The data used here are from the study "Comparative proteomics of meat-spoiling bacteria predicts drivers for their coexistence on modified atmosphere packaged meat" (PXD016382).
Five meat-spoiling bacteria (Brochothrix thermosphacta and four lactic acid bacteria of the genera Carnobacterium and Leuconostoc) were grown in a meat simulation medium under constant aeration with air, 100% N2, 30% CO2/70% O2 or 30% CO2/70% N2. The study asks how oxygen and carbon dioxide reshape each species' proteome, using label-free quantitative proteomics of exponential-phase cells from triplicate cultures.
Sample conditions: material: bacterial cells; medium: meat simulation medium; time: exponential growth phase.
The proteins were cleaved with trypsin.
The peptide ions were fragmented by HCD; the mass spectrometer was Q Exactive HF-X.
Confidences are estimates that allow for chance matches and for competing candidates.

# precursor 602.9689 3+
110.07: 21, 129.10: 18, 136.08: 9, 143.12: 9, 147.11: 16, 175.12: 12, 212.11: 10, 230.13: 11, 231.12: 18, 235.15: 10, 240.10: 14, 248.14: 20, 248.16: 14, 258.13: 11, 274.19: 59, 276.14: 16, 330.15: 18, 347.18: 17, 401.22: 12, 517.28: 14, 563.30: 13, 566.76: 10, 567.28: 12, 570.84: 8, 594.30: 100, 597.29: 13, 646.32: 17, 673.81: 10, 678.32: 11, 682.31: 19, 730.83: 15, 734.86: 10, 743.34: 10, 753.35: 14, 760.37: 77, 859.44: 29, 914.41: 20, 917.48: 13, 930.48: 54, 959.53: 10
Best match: QE[Dehydrated]VLDDAHNQVDNVTK [very likely]
Modifications: dehydration on E2; Chemical formula: C75H119N23O29; Theoretical neutral mass: 1805.8544 Da; Mass error: +16.8 ppm; Matched intensity: 29%; Bonds covered: 12 of 15; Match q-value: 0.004; Source protein: DNA-directed RNA polymerase subunit beta' (rpoC, A0AAW9JXY1); Organism: Carnobacterium maltaromaticum; Residues whose order the peaks leave open: Q1-E2, N9-Q10, V11-D12
Peaks accounted for: immonium H = 110.07, b6 = 682.31, y1-H2O = 129.10, y1 = 147.11, b13++ = 730.83, b2 = 240.10, b7 = 753.35, y2 = 248.16, parent-NH3+++ = 597.29, y10++ = 563.30, y8 = 917.48, b5 = 567.28, y12++ = 678.32, y13++ = 734.86, a2 = 212.11, b10++ = 566.76, b12++ = 673.81